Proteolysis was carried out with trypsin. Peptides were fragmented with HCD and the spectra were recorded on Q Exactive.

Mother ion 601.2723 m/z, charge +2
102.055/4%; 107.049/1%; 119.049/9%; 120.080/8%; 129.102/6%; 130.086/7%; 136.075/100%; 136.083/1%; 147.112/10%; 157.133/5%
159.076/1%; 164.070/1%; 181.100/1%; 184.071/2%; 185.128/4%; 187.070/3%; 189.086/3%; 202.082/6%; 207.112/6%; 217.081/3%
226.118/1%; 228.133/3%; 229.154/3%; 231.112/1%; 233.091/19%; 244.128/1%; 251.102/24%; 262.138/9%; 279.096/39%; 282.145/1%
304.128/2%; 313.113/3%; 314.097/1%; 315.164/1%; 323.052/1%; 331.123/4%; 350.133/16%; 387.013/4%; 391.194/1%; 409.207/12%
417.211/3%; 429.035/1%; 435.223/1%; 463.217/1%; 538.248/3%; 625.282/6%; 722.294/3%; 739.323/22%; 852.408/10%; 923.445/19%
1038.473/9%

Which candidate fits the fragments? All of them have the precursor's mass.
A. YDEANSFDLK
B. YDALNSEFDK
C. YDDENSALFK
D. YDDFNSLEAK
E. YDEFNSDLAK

B, which is YDALNSEFDK.

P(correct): 99%
Annotation: imm(E) = 102.055, imm(F) = 120.080, y1-H2O+ = 129.102, y1-NH3+ = 130.086, imm(Y) = 136.075, y1+ = 147.112, AL-CO internal = 157.133, DA-CO internal = 159.076, NS-H2O internal = 184.071, AL internal = 185.128, DA internal = 187.070, SE-CO internal = 189.086, NS internal = 202.082, SE internal = 217.081, LN internal = 228.133, y2-H2O+ = 244.128, a2+ = 251.102, y2+ = 262.138, b2+ = 279.096, NSE-H2O internal = 313.113, LNS internal = 315.164, NSE internal = 331.123, b3+ = 350.133, y3-H2O+ = 391.194, y3+ = 409.207, a4+ = 435.223, b4+ = 463.217, y4+ = 538.248, y5+ = 625.282, y6-NH3+ = 722.294, y6+ = 739.323, y7+ = 852.408, y8+ = 923.445, y9+ = 1038.473